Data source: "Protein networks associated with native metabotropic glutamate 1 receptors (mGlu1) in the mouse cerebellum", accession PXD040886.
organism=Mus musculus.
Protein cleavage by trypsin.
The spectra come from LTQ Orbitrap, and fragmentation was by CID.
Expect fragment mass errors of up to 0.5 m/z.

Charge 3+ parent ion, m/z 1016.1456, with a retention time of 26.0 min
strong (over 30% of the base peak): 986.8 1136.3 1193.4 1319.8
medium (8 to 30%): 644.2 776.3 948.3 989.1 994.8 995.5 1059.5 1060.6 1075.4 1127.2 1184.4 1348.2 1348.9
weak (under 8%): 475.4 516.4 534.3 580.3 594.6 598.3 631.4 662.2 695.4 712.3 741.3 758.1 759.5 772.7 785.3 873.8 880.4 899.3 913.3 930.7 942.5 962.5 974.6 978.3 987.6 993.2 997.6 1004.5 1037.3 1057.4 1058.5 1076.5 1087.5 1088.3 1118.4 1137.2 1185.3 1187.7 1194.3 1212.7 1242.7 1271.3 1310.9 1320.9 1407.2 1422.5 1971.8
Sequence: GM[+15.9949]M[+15.9949]GPGVNPTTPESDENLKPSLSAEIQSK
Est. probability: 99%
Modified residues: oxidation on M2 and oxidation on M3
Molecular formula: C126H208N34O49S2
Theoretical neutral mass: 3045.4271 Da
Intensity explained: 75%
Protein match: Rho guanine nucleotide exchange factor 33 (Arhgef33, Q8BW86)
Location: 192-220
Observed mass: 3045.415 Da
Assignments:
475.4 y4+
962.5 y9+
1059.5 y10+
1187.7 y11+
772.7 y14++
1971.8 y18+
986.8 y18++
1037.3 y19++
1087.5 y20++
1136.3 y21++
1193.4 y22++
1242.7 y23++
1271.3 y24++
1319.8 y25++
1348.2 y26++
948.3 y27+++
662.2 b7+
776.3 b8+
1075.4 b11+
994.8 b19++
1127.2 y21-H2O++
644.2 b7-H2O+
1057.4 b11-H2O+
1058.5 b11-NH3+
1184.4 y22-H2O++ or y22-NH3++
1060.6 y10+ M+1
1076.5 b11+ M+1